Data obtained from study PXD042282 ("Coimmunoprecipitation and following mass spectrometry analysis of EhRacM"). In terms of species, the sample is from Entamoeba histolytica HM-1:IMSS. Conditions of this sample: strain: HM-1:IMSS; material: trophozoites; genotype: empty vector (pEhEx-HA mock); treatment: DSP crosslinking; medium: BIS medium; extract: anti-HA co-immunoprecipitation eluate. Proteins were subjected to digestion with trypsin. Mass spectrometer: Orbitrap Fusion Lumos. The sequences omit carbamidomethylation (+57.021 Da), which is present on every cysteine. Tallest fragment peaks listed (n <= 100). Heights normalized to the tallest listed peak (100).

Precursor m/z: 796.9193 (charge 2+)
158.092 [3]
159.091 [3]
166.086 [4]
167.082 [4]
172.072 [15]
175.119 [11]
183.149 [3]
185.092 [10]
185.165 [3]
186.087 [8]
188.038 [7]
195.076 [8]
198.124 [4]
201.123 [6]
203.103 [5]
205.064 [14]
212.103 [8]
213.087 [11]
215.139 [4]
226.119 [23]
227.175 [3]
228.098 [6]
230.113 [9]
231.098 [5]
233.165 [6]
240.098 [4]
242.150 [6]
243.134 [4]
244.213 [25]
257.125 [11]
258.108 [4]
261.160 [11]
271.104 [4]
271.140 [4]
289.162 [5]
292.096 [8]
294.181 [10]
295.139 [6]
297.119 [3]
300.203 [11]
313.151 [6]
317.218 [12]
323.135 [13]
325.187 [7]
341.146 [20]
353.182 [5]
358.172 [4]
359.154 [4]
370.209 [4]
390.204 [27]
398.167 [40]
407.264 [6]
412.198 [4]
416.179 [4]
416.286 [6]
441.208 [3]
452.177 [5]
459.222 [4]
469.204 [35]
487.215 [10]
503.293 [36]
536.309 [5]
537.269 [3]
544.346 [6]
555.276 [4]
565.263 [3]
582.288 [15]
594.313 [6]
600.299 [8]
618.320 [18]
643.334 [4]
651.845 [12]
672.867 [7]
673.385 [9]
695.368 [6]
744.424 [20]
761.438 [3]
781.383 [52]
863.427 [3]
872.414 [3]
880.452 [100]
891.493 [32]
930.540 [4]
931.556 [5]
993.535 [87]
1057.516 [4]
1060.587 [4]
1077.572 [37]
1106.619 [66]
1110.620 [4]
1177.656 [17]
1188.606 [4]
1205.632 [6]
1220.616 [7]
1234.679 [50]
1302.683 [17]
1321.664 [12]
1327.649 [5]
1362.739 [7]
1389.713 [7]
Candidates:
* ETQGALIVYDITNR, high
PTMs: none
Formula: C69H113N19O24
Calculated monoisotopic mass: 1591.8206 Da
Taxon: Entamoeba histolytica
Residues whose order the peaks leave open: E1-T2, I11-T12
Peak labels: {"158.092": "y1-NH3", "175.119": "y1", "186.087": "QG internal", "203.103": "a2", "212.103": "TQ-H2O internal", "213.087": "b2-H2O", "215.139": "IT internal", "227.175": "LI internal", "230.113": "TQ internal", "231.098": "b2", "242.150": "GAL internal", "257.125": "QGA internal", "289.162": "y2", "341.146": "b3-H2O", "358.172": "TQGA internal", "359.154": "b3", "370.209": "QGAL internal", "398.167": "b4-H2O", "416.179": "b4", "459.222": "a5", "469.204": "b5-H2O", "487.215": "b5", "503.293": "y4", "582.288": "b6-H2O", "600.299": "b6", "618.320": "y5", "672.867": "y12-H2O 2+", "695.368": "b7-H2O", "781.383": "y6", "863.427": "y7-NH3", "880.452": "y7", "993.535": "y8", "1106.619": "y9", "1177.656": "y10", "1234.679": "y11", "1362.739": "y12"}